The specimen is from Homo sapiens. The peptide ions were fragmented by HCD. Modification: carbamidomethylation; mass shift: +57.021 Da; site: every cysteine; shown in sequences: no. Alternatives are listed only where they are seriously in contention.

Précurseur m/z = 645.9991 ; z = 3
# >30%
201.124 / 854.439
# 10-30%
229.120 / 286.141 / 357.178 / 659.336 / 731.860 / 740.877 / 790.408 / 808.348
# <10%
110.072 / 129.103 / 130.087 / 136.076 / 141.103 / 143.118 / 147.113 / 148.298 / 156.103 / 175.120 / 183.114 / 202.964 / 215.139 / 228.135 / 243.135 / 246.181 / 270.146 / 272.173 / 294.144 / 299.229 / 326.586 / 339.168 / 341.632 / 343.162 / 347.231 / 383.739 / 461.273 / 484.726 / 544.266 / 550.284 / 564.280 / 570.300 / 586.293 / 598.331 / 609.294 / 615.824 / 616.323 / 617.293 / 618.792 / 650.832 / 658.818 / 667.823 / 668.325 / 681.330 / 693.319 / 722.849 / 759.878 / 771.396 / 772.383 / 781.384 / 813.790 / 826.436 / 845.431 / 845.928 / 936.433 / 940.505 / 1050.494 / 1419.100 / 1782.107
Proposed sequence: DIGAVYSHRPNQHNTVK
Confidence: confident
Monoisotopic mass: 1934.9711 Da
Precursor error: +2.3 ppm
Intensity explained: 63%
Observed mass: 1934.975 Da
Residues whose order the peaks leave open: D1-I2, H8-Q12
Annotated peaks:
y1: 147.113
y2: 246.181
y3: 347.231
y4: 461.273
y5: 598.331
y10(2+): 615.824
y11(2+): 659.336
y12(2+): 740.877
y13(2+): 790.408
y15(2+): 854.439
b2: 229.120
b3: 286.141
b4: 357.178
y1-18: 129.103
y1-17: 130.087
y11-17(2+): 650.832
y15-18(2+): 845.431
y15-17(2+): 845.928
b4-18: 339.168
a2: 201.124
int(GAV): 228.135
int(YSHR): 544.266
imm(H): 110.072
imm(Y): 136.076
y10(2+) M+1: 616.323